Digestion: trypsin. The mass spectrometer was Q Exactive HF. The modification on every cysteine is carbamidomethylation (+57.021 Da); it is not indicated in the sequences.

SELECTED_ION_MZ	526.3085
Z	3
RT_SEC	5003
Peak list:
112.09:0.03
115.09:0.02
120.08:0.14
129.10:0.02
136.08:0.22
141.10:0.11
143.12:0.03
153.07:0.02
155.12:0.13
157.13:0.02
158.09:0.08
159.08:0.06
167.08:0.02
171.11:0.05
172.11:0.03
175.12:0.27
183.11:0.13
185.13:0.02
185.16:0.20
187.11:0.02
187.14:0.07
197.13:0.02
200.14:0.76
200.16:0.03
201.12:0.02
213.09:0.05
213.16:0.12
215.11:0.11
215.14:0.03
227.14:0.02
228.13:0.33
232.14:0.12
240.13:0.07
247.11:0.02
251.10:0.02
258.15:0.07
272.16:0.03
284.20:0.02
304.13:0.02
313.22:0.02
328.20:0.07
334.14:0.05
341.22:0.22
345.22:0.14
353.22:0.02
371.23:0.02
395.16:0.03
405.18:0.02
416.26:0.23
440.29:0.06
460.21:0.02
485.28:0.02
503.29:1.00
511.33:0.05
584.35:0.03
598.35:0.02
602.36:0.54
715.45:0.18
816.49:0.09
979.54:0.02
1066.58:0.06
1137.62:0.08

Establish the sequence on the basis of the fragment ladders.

A neutral mass of 1575.904 Da follows from the precursor at m/z 526.3085 with charge 3+.

Reading from the C-terminal end, the y series starts at water plus a proton (19.018):
y1 175.12: +156.10 = R
y2 232.14: +57.02 = G
y3 345.22: +113.08 = L/I
y4 416.26: +71.04 = A
y5 503.29: +87.03 = S
y6 602.36: +99.07 = V
y7 715.45: +113.09 = L/I
y8 816.49: +101.04 = T
y9 979.54: +163.05 = Y
y10 1066.58: +87.04 = S
y11 1137.62: +71.04 = A
Interval from the last y ion to the full peptide (MH+): 439.29 = unidentified residues

b series, N-terminal residue first, counted from a proton (1.007):
b2 228.13: +227.12 = maybe A + R, or L/I + N, or Q + V; order not shown
b3 341.22: +113.09 = L/I
b4 440.29: +99.07 = V
b5 511.33: +71.04 = A
b6 598.35: +87.02 = S

Partial sequence: <227.12>LVASYTLVSALGR. L = Leu or Ile.

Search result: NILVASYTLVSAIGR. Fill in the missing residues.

NI accounts for the 227.12 gap (calc. 227.127).
Its calculated mass is 1575.898 Da, and the precursor gives 1575.904.

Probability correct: 0.99
What each peak is: 503.29 y5+ | 200.14 a2+ | 602.36 y6+ | 228.13 b2+ | 175.12 y1+ | 416.26 y4+ | 341.22 b3+ | 136.08 immonium Y | 185.16 int LV-CO | 715.45 y7+ | 345.22 y3+ | 213.16 int LV | 232.14 y2+ | 215.11 y2-NH3+ | 816.49 y8+ | 158.09 y1-NH3+ | 1137.62 y11+ | 240.13 int VAS-H2O | 328.20 y3-NH3+ | 187.14 int TL-CO | 258.15 int VAS | 159.08 int AS | 1066.58 y10+ | 440.29 b4+ | 171.11 int VA | 511.33 b5+ | 215.14 int TL | 112.09 immonium R-NH3 | 584.35 y6-H2O+ | 272.16 int SAI | 143.12 int VA-CO | 157.13 int AI-CO | 979.54 y9+ | 371.23 int LVAS | 185.13 int AI | 598.35 b6+ | 313.22 a3+ | 187.11 int VS | 251.10 int SY | 485.28 y5-H2O+ | 197.13 int TL-H2O | 284.20 int LVA